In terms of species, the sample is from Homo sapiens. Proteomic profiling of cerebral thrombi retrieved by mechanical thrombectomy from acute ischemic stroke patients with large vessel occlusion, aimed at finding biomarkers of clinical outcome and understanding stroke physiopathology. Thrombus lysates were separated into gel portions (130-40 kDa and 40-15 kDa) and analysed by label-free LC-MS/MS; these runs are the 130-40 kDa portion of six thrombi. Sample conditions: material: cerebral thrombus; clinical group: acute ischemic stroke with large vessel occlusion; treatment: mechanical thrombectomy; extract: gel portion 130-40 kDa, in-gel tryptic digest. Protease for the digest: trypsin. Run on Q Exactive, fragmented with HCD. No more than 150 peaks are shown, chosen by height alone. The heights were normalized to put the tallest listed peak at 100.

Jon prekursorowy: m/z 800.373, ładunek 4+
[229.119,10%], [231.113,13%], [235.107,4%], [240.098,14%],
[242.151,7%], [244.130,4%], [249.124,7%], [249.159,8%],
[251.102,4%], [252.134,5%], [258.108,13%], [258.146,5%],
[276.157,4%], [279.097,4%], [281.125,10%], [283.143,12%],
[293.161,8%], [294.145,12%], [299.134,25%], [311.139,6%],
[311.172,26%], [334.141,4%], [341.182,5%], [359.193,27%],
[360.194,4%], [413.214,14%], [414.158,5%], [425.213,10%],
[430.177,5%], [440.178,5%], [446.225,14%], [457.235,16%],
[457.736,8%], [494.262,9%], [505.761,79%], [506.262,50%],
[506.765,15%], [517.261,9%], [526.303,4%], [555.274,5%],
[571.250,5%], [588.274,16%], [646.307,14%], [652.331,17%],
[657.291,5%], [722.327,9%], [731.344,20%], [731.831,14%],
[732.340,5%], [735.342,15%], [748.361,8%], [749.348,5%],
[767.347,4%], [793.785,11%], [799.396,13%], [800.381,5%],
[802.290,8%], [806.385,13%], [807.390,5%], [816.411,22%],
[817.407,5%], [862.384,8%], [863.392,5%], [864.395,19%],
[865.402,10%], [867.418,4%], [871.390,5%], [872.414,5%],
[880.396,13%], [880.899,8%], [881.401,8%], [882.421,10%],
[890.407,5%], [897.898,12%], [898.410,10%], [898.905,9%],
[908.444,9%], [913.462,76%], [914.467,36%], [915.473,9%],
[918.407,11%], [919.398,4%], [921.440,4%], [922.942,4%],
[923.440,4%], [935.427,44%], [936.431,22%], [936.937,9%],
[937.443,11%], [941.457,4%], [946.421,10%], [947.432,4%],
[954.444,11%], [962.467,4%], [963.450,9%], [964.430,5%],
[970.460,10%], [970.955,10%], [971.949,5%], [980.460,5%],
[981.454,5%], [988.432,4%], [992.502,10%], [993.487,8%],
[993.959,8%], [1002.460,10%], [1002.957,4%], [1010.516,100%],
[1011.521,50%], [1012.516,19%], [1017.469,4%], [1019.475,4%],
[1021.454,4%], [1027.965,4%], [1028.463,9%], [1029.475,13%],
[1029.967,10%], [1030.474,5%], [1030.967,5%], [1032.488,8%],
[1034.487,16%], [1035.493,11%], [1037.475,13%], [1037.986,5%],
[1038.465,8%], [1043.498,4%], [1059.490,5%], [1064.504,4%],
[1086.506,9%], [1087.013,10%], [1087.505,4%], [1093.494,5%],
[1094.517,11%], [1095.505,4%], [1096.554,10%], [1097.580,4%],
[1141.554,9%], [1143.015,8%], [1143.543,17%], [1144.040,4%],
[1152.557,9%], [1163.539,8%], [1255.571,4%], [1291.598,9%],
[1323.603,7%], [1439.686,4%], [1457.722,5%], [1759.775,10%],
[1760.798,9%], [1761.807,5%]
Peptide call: NPVNYFAEVEQIAFDPSNMPPGIEASPDK + a sodium ion in place of a proton (+21.982 Da) (site open)
Probability: 90%
Observed mass: 3197.463 Da
Fragment matches: 229.119 int(EV), 240.098 int(EQ-18), 242.151 int(QI), 244.130 y2-18, 252.134 int(PPG), 258.108 int(EQ), 281.125 int(PSN-18), 283.143 int(YF-28), 293.161 b3-18, 294.145 b3-17, 299.134 int(PSN), 311.139 int(YF), 311.172 b3, 341.182 y3-18, 359.193 y3, 360.194 y3+i, 425.213 b4, 430.177 int(PSNM), 446.225 y4, 457.235 y9^2, 457.736 y9^2+i, 494.262 int(PPGIE), 505.761 y10^2, 506.262 y10^2+i, 506.765 y10^2+2i, 517.261 y5, 555.274 int(PGIEAS), 571.250 b5-17, 588.274 b5, 646.307 y6, 735.342 b6, 806.385 b7, 807.390 b7+i, 816.411 y8, 817.407 y8+i, 862.384 y16^2, 897.898 y17^2, 913.462 y9, 914.467 y9+i, 915.473 y9+2i, 918.407 b8-17, 935.427 b8, 936.431 b8+i, 954.444 y18^2, 992.502 y10-18, 993.487 y10-17, 1010.516 y10, 1011.521 y10+i, 1012.516 y10+2i, 1017.469 b9-17, 1034.487 b9, 1035.493 b9+i, 1141.554 y11, 1163.539 b10, 1291.598 b11, 1439.686 y14